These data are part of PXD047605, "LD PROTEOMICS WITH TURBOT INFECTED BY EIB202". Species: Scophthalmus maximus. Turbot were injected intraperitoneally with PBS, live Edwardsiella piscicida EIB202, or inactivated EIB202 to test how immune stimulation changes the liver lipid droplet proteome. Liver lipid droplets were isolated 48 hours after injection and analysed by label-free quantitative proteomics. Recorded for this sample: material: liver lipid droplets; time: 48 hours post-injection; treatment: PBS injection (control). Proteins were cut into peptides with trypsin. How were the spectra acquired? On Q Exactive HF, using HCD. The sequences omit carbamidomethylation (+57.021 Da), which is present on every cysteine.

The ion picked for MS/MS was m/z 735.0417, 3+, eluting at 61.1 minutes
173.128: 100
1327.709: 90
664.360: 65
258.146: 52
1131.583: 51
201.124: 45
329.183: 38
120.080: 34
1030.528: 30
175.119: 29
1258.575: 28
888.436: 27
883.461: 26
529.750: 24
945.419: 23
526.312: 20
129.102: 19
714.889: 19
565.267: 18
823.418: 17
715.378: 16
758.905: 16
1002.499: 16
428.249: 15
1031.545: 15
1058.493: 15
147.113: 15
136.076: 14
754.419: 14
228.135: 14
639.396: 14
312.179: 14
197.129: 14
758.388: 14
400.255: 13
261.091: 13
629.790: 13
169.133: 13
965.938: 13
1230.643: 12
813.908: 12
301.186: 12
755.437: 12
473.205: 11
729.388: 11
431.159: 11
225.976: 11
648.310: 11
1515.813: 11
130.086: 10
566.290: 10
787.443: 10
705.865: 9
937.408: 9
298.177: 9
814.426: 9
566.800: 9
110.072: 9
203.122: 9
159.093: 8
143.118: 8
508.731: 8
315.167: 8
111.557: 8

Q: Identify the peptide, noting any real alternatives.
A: SLGAVMESTPVTFEDITIHR (confidence 0.99)

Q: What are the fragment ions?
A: a2 = 173.128, y11 = 1327.709, y11^2+ = 664.360, b3 = 258.146, y9 = 1131.583, b2 = 201.124, b4 = 329.183, imm. F = 120.080, y8 = 1030.528, y1 = 175.119, y15^2+ = 888.436, y7 = 883.461, y4 = 526.312, y12^2+ = 714.889, b5 = 428.249, y6 = 754.419, internal-GAV = 228.135, y5 = 639.396, y2 = 312.179, internal-PV = 197.129, y13^2+ = 758.388, a5 = 400.255, internal-ME = 261.091, internal-PV-28 = 169.133, y10 = 1230.643, y14-18^2+ = 813.908, a4 = 301.186, y9^2+ = 566.290, y12-18^2+ = 705.865, internal-TPV = 298.177, imm. H = 110.072

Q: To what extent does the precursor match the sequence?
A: The mass error is +1.9 ppm, as the calculated m/z is 735.0403.

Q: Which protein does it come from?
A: Fatty acid synthase (F2P81_021854, A0A6A4RSI0), residues 1773 to 1792 (other genes whose proteins hold it: 2).

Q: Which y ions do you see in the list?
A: y1, y2, y4, y5, y6, y7, y8, y9, y10, y11, y12, y13 and y15.

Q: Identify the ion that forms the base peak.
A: The m/z 173.128 peak is a2, meaning the first 2 residues (SL), charge 1+, minus CO.